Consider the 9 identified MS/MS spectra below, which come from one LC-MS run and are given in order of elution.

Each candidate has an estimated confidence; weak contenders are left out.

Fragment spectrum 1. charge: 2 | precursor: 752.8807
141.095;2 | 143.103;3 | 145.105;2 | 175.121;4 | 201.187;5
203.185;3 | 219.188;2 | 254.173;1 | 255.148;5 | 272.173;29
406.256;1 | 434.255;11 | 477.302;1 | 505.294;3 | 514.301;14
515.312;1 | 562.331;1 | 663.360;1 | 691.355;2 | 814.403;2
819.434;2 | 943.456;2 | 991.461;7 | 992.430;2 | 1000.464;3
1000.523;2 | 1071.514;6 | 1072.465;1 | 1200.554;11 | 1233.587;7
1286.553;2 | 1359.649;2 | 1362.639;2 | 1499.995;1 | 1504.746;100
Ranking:
1. [iTRAQ8plex]-EAGEQGDIEPR | near certain
Formula: C55[13C]7H101N18[15N]O24
Precursor mass error: -0.2 ppm
Share of listed intensity explained: 41%
Residues the ladder does not order: Q5-D7, I8-E9
Assignments:
- y1, 175.12
- y2-NH3, 255.15
- y2, 272.17
- a1, 406.26
- b1, 434.26
- a2, 477.30
- b2, 505.29
- y4, 514.30
- a4, 663.36
- b4, 691.36
- y7, 814.40
- y8, 943.46
- b7, 991.46
- y9, 1000.46
- y10, 1071.51
- b9, 1233.59

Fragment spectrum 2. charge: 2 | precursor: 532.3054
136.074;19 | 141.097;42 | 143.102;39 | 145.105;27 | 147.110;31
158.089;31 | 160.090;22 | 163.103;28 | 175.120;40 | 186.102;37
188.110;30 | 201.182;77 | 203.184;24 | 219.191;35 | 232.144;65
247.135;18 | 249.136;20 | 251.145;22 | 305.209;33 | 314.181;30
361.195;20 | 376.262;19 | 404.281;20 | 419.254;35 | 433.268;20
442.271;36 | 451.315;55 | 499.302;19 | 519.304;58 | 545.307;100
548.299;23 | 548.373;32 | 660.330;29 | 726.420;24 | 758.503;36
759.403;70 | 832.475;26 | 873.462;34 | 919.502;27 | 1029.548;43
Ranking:
1. [iTRAQ8plex]-VDIAEGR | near certain
Formula: C38[13C]7H78N13[15N]O15
Precursor mass error: -1.3 ppm
Share of listed intensity explained: 24%
Residues the ladder does not order: I3-E5
Assignments:
- y1, 175.12
- y2, 232.14
- b1, 404.28
- b2, 519.30
- y5, 545.31
- y6, 660.33
- b5, 832.48

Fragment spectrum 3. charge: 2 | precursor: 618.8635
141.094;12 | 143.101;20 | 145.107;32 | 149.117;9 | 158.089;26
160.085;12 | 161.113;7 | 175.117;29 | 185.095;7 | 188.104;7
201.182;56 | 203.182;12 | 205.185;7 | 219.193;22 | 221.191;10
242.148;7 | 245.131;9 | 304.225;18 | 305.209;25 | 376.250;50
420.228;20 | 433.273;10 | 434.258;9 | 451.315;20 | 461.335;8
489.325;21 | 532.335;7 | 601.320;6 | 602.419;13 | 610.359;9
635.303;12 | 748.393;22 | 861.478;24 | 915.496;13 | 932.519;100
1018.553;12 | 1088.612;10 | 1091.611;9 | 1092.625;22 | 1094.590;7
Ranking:
1. [iTRAQ8plex]-ALLQSSASR | near certain
Formula: C45[13C]7H93N16[15N]O17
Precursor mass error: -1.3 ppm
Share of listed intensity explained: 32%
Residues the ladder does not order: Q4-S5, S6-S8
Assignments:
- y1-NH3, 158.09
- y1, 175.12
- b1, 376.25
- y4, 420.23
- a2, 461.34
- b2, 489.33
- b3, 602.42
- precursor-NH3++, 610.36
- y6, 635.30
- y7, 748.39
- y8, 861.48

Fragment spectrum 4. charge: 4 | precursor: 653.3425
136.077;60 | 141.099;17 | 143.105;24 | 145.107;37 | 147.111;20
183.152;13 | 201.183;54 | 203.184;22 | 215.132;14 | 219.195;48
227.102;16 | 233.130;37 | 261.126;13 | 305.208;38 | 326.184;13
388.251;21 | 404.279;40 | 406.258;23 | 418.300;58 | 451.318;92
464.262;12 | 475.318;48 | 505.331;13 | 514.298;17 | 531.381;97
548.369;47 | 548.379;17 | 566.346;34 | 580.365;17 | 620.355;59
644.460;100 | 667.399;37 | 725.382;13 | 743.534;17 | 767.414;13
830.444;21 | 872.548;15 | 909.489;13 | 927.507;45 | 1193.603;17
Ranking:
1. [iTRAQ8plex]-TVDFTQDSNYLLTGGQDK[iTRAQ8plex] | very likely
Formula: C100[13C]14H180N28[15N]2O39
Precursor mass error: -1.0 ppm
Share of listed intensity explained: 23%
Residues the ladder does not order: T5-L12, T13-Q16
Assignments:
- immonium Y, 136.08
- b1, 406.26
- y1, 451.32
- b2, 505.33
- y2, 566.35
- b3, 620.36
- b4, 767.41
- y6, 909.49

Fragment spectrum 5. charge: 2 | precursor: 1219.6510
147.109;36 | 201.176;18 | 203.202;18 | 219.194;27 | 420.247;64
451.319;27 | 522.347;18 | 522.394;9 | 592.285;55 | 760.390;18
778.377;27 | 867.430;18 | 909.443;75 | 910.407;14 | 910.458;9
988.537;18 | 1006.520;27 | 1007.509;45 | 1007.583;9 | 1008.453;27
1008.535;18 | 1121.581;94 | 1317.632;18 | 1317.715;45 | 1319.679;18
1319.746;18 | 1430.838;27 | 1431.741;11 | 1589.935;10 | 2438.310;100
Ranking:
1. [iTRAQ8plex]-DGDSVMVLPTIPEEEAK[iTRAQ8plex] | near certain
Formula: C92[13C]14H176N24[15N]2O36S
Precursor mass error: +0.1 ppm
Share of listed intensity explained: 53%
Residues the ladder does not order: G2-D3, S4-V5, V7-L8, P9-T10, P12-E15
Assignments:
- b1, 420.25
- y1, 451.32
- y2, 522.35
- b3, 592.29
- b5-H2O, 760.39
- b5, 778.38
- b6, 909.44
- y6-H2O, 988.54
- y6, 1006.52
- b8, 1121.58
- y9, 1317.72
- b10, 1319.68

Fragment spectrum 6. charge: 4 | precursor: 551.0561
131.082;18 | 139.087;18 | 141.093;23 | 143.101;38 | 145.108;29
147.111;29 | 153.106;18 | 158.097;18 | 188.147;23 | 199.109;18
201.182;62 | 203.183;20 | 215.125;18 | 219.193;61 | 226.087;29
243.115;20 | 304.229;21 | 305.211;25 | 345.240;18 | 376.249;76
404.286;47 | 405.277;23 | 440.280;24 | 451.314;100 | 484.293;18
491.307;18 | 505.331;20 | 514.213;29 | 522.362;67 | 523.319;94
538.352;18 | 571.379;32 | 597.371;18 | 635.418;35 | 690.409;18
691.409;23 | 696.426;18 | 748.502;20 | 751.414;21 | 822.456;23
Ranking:
1. [iTRAQ8plex]-AFLDALQNQAEASSK[iTRAQ8plex] | near certain
Formula: C82[13C]14H157N25[15N]2O31
Precursor mass error: +0.2 ppm
Share of listed intensity explained: 30%
Residues the ladder does not order: L3-D4, L6-E11, A12-S13
Assignments:
- tag ion, 305.21
- b1, 376.25
- y1, 451.31
- b2, 523.32
- y2, 538.35
- y4, 696.43
- b4, 751.41
- b5, 822.46

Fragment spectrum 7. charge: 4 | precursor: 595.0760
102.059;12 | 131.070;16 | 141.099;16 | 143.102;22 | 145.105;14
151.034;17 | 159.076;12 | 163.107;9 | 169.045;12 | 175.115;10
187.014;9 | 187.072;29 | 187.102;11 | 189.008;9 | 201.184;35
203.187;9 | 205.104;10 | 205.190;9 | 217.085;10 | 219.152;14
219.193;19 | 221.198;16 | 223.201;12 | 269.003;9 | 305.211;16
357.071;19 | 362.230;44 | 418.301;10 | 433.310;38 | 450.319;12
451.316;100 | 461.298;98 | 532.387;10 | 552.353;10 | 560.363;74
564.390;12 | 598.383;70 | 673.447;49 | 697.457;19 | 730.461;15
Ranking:
1. [iTRAQ8plex]-GVVIGTGENSEFGEVFK[iTRAQ8plex] | very likely
Formula: C93[13C]14H169N25[15N]2O33
Precursor mass error: -1.6 ppm
Share of listed intensity explained: 57%
Residues the ladder does not order: T6-E14
Assignments:
- internal GT, 159.08
- tag ion, 305.21
- b1, 362.23
- a2, 433.31
- y1, 451.32
- b2, 461.30
- b3, 560.36
- y2, 598.38
- b4, 673.45
- y3, 697.46
- b5, 730.46

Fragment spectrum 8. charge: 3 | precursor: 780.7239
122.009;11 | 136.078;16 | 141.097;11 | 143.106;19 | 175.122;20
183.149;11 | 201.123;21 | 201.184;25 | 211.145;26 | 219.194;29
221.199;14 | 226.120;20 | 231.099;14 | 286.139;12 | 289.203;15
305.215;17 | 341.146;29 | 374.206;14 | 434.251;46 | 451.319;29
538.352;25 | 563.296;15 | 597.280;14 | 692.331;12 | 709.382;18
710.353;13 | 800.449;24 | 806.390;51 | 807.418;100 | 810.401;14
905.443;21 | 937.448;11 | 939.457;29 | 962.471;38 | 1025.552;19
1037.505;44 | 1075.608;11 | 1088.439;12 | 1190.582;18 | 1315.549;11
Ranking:
1. [iTRAQ8plex]-EEENVGIDITEPLYMQR | near certain
Formula: C94[13C]7H162N25[15N]O35S
Precursor mass error: -5.3 ppm
Share of listed intensity explained: 54%
Residues the ladder does not order: I7-D8, T10-E11, Y14-Q16
Assignments:
- immonium Y, 136.08
- y1, 175.12
- internal PL-CO, 183.15
- internal PL, 211.15
- internal TE, 231.10
- internal GID, 286.14
- internal PLY, 374.21
- b1, 434.25
- b2, 563.30
- y4, 597.28
- b3, 692.33
- y5, 710.35
- b4, 806.39
- y6, 807.42
- b5, 905.44
- b6, 962.47
- y8, 1037.51
- b8, 1190.58

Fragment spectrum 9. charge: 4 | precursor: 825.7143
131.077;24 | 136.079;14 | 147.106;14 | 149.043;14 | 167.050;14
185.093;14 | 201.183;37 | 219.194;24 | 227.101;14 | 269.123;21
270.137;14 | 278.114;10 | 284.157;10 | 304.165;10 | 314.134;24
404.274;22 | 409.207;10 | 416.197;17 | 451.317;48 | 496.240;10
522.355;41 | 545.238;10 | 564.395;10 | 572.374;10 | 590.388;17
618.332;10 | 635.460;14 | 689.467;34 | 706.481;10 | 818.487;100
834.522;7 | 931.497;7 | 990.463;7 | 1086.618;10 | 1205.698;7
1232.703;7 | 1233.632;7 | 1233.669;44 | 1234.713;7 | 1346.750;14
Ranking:
1. [iTRAQ8plex]-VSVVEPGNFIAATSLYSPESIQAIAK[iTRAQ8plex] | very likely
Formula: C136[13C]14H243N35[15N]2O45
Precursor mass error: +0.2 ppm
Share of listed intensity explained: 56%
Residues the ladder does not order: S2-V3, V4-E5, P6-N8, A11-I21, A23-I24
Assignments:
- immonium Y, 136.08
- internal SP, 185.09
- internal EP, 227.10
- internal PGN, 269.12
- internal SPE, 314.13
- b1, 404.27
- y1, 451.32
- y2, 522.36
- b3-H2O, 572.37
- b3, 590.39
- y4, 706.48
- b5, 818.49
- y5, 834.52
- b8, 1086.62
- b9, 1233.67
- b10, 1346.75

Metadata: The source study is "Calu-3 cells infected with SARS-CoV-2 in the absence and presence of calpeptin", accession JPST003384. The sample is from Homo sapiens. Sample conditions: strain: Calu-3; material: cells. The enzyme used for digestion was trypsin. MS used: TripleTOF 5600.